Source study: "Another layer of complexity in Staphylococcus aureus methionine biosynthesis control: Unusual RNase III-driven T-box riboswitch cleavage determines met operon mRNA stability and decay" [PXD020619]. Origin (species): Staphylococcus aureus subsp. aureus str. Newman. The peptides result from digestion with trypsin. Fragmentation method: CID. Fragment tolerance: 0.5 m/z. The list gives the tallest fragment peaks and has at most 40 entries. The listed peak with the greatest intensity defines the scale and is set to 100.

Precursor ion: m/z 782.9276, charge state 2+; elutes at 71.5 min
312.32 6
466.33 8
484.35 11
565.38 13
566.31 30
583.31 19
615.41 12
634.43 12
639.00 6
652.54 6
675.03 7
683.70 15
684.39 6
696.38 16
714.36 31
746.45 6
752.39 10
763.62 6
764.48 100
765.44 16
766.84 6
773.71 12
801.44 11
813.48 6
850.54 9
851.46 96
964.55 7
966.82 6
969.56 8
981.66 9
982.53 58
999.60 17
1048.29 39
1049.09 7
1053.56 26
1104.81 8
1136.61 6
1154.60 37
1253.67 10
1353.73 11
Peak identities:
| m/z | ion |
|---|---|
| 312.32 | b3 |
| 484.35 | a5 |
| 565.38 | b6-18 |
| 566.31 | y6 |
| 583.31 | b6 |
| 675.03 | y14-18^2 |
| 696.38 | b7-18 |
| 714.36 | b7 |
| 746.45 | y8-18 |
| 764.48 | y8 |
| 765.44 | y8 isotope |
| 773.71 | parent-18^2 |
| 801.44 | b8 |
| 851.46 | y9 |
| 964.55 | y10-18 |
| 981.66 | b10-18 |
| 982.53 | y10 |
| 999.60 | b10 |
| 1053.56 | y11 |
| 1136.61 | y12-18 |
| 1154.60 | y12 |
| 1253.67 | y13 |
| 1353.73 | b14 |
Peptide call: VVLVTAMSPTPAGEGK[Label:13C(6)15N(2)]
Reliability: 99%
Mods: a heavy SILAC label on K16
Molecular formula: C62[13C]6H117N15[15N]2O22S
Precursor mass error: -1.0 ppm
Matched intensity: 76%
Bonds covered: 8 of 15
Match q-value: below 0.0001
From protein: Formate--tetrahydrofolate ligase (fhs, A6QHR5)
Position in protein: 56-71
Organism: Staphylococcus aureus
Measured neutral mass: 1563.841 Da